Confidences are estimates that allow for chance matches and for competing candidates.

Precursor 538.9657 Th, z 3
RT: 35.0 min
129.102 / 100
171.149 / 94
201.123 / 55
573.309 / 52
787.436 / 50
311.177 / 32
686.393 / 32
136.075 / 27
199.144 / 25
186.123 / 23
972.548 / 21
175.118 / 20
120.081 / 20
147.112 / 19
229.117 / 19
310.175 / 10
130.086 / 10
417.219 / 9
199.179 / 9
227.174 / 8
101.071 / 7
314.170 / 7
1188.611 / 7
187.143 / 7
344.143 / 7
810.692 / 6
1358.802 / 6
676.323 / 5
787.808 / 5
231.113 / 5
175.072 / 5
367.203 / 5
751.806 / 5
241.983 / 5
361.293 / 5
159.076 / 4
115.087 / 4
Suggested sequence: VVDLDTGKTLGVNQR
Confidence in the match: 0.99
Modifications: none | Error: +1.0 ppm | Bonds covered: 8 of 14 | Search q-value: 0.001
Interpreted peaks:
129.102 / 100 unknown
171.149 / 94 a2
201.123 / 55 internal-DL-CO
573.309 / 52 y5
787.436 / 50 y7
311.177 / 32 unknown
686.393 / 32 y6
136.075 / 27 unknown
199.144 / 25 b2
186.123 / 23 internal-GK
972.548 / 21 y9
175.118 / 20 y1
120.081 / 20 unknown
147.112 / 19 unknown
229.117 / 19 internal-DL
310.175 / 10 unknown
130.086 / 10 unknown
417.219 / 9 y3
199.179 / 9 unknown
227.174 / 8 unknown
101.071 / 7 imm Q
314.170 / 7 b3
1188.611 / 7 unknown
187.143 / 7 unknown
344.143 / 7 internal-DLD
810.692 / 6 unknown
1358.802 / 6 unknown
676.323 / 5 unknown
787.808 / 5 unknown
231.113 / 5 unknown
175.072 / 5 unknown
367.203 / 5 unknown
751.806 / 5 unknown
241.983 / 5 unknown
361.293 / 5 unknown
159.076 / 4 internal-TG
115.087 / 4 unknown

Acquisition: The peptides come from proteins digested with trypsin. Instrument = Q Exactive; fragmentation = HCD.